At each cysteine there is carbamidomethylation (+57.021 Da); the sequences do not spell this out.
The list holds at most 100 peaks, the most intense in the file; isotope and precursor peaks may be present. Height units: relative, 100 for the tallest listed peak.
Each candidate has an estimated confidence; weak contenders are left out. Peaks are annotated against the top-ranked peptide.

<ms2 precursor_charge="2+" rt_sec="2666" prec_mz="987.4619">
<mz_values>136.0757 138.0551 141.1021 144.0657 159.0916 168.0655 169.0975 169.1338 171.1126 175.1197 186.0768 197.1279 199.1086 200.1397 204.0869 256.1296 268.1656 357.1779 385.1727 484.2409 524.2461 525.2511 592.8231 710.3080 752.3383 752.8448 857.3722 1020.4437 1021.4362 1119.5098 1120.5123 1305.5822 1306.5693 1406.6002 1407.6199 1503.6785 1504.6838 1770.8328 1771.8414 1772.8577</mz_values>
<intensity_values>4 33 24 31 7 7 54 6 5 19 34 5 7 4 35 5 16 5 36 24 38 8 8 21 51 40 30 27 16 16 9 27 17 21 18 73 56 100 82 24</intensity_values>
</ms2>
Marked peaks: y1 +R (175.1197) | y4 +SFD (524.2461) | y6 +AD (710.3080) | y7 +F (857.3722) | y8 +Y (1020.4437) | y9 +V (1119.5098) | y11 +GE (1305.5822) | y12 +T (1406.6002) | y13 +P (1503.6785) | y13²⁺ (752.3383) | b2 +AP (169.0975) | b3 +V (268.1656) | a2 (141.1021) | ox HexNAc fragment (138.0551) | ox HexNAc fragment (144.0657) | ox HexNAc-2H2O (168.0655) | ox HexNAc-H2O (186.0768) | ox HexNAc (204.0869) | Y0 (1770.8328) | int(PV-CO) (169.1338) | int(PT-CO) (171.1126) | int(PV) (197.1279) | int(PT) (199.1086) | int(PTG) (256.1296) | int(PTGE) (385.1727) | int(PTGEV) (484.2409) | immonium Y (136.0757) | y4 isotope (525.2511) | y13²⁺ isotope (752.8448) | y9 isotope (1120.5123) | y13 isotope (1504.6838) | Y0 isotope (1771.8414) | Y0 2nd isotope (1772.8577)
Interpretation: APVPTGEVYFADSFDR plus O-linked sugar of composition HexNAc1 (+203.079 Da), site not determined (probable, 90%)

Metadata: The sample was taken from Mus musculus. Sample conditions: strain: GAN-KP gastric cancer cells; material: extracellular vesicles from conditioned medium. Enzyme used for proteolysis: trypsin. Run on Q Exactive.